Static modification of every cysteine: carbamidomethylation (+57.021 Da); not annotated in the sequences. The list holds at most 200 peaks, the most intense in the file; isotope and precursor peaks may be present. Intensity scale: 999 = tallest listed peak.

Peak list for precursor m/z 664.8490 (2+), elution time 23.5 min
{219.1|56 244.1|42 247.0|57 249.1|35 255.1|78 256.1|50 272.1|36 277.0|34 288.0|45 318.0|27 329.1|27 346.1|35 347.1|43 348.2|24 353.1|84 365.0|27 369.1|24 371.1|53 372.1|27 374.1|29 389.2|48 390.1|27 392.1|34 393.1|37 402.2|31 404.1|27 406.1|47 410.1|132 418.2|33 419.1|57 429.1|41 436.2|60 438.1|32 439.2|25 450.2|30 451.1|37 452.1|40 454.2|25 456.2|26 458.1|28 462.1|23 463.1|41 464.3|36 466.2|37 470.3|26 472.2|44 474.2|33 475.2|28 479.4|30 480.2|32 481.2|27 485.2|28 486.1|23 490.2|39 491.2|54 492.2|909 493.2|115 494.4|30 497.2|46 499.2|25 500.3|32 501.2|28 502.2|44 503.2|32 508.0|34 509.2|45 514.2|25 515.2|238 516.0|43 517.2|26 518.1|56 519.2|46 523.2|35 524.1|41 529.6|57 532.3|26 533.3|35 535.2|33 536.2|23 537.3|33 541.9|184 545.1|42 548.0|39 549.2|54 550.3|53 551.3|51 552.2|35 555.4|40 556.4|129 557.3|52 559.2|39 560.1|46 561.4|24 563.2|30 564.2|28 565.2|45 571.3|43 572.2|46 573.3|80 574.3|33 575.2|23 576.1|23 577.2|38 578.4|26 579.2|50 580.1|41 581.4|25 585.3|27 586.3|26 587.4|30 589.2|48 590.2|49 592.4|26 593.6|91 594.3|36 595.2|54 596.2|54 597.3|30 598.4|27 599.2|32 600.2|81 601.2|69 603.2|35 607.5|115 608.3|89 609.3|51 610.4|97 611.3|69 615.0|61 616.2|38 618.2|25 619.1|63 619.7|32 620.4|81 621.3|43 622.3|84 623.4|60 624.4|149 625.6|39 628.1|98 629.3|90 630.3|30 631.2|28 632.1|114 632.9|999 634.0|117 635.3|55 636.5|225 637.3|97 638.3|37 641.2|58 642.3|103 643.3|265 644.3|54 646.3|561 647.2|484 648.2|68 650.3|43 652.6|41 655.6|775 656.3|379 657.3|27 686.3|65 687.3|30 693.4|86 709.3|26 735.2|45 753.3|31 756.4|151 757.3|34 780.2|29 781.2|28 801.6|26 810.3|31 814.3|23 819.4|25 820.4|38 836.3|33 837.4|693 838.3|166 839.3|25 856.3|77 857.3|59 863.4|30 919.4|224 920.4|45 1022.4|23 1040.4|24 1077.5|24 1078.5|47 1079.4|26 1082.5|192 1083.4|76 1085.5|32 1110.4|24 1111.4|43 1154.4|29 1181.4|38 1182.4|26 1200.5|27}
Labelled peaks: [(492.2, "y4"), (655.6, "prec-H2O++"), (837.4, "b7"), (919.4, "b8-NH3"), (838.3, "b7 iso1"), (756.4, "y6"), (493.2, "y4 iso1"), (573.3, "b5"), (219.1, "b2"), (920.4, "b8-NH3 iso1"), (347.1, "b3"), (393.1, "y3"), (757.3, "y6 iso1"), (574.3, "b5 iso1"), (329.1, "b3-H2O")]
Peptide call: FAQPEYTVFVK
ID confidence: fairly confident, 90%
Mass error: +1.7 ppm; Share of listed intensity explained: 23%; Backbone bonds with an ion: 5 of 10; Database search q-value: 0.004; Residues whose order the peaks leave open: F1-A2, P4-E5, Y6-T7, F9-K11

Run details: How were the spectra acquired? On Orbitrap Fusion ETD, using CID. Low-resolution MS/MS; allow 0.5 m/z on fragment masses. Sample: chemically synthesised peptides.